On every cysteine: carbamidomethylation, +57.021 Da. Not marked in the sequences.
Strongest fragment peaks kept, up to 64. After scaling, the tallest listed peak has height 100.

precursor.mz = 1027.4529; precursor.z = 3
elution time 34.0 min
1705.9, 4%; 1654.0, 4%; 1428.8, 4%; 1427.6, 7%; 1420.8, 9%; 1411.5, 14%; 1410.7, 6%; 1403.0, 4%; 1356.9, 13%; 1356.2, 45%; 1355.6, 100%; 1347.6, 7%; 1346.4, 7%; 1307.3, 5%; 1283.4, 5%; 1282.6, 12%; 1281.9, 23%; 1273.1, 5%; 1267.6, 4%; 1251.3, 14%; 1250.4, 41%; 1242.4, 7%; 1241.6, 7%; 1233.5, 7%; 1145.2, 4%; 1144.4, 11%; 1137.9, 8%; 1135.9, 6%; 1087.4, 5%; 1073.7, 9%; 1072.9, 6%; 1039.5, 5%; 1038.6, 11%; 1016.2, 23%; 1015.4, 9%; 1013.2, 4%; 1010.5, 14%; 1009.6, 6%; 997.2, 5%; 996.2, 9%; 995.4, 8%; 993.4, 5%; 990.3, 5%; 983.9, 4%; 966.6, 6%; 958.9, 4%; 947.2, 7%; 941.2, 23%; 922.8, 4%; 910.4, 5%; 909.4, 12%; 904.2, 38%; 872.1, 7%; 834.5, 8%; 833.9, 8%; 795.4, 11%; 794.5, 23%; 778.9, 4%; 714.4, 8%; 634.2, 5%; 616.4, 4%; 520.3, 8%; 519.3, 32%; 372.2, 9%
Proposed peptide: NQEPLPKEDVSTWECTKEDCN[Deamidated]GWTR
Conf.: firm
Molecular formula: C129H194N36O48S2
Mass error: +2.6 ppm
Protein: Uncharacterized protein YdjO (ydjO, O34759)
Position in protein: 8-32
Taxon: Bacillus subtilis
Measured neutral mass: 3079.337 Da
Order taken from the database: N1-E3, P4-L5, P6-K7, V10-T12, T16-K17, C20-N21, G22-R25
Fragment annotation:
1705.9, 4% none; 1654.0, 4% b14; 1428.8, 4% none; 1427.6, 7% y11; 1420.8, 9% none; 1411.5, 14% none; 1410.7, 6% none; 1403.0, 4% none; 1356.9, 13% none; 1356.2, 45% none; 1355.6, 100% y22++; 1347.6, 7% none; 1346.4, 7% none; 1307.3, 5% none; 1283.4, 5% none; 1282.6, 12% none; 1281.9, 23% b21++; 1273.1, 5% none; 1267.6, 4% y10; 1251.3, 14% none; 1250.4, 41% y20++; 1242.4, 7% none; 1241.6, 7% none; 1233.5, 7% none; 1145.2, 4% none; 1144.4, 11% b19++; 1137.9, 8% y18++; 1135.9, 6% none; 1087.4, 5% none; 1073.7, 9% none; 1072.9, 6% y17++; 1039.5, 5% y8 isotope; 1038.6, 11% y8; 1016.2, 23% none; 1015.4, 9% y16++; 1013.2, 4% b17-H2O++; 1010.5, 14% none; 1009.6, 6% none; 997.2, 5% none; 996.2, 9% none; 995.4, 8% none; 993.4, 5% none; 990.3, 5% none; 983.9, 4% none; 966.6, 6% none; 958.9, 4% none; 947.2, 7% none; 941.2, 23% none; 922.8, 4% none; 910.4, 5% y7 isotope; 909.4, 12% y7; 904.2, 38% y22+++; 872.1, 7% y13++; 834.5, 8% none; 833.9, 8% y20+++; 795.4, 11% y6 isotope; 794.5, 23% y6; 778.9, 4% y12++; 714.4, 8% y11++; 634.2, 5% none; 616.4, 4% y5-H2O; 520.3, 8% y4 isotope; 519.3, 32% y4; 372.2, 9% b3

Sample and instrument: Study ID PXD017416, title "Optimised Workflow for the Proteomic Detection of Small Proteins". organism=Bacillus subtilis subsp. subtilis str. 168. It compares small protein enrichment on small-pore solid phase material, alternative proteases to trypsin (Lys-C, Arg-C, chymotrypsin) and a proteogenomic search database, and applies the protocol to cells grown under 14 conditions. Sample conditions: strain: 168 trp+; material: cells (intracellular proteins); extract: Arg-C digest; method: LTQ Orbitrap Elite, CID. The enzyme used for digestion was trypsin. Fragmentation method: CID. Fragments were measured at unit resolution, so match them within 0.5 m/z.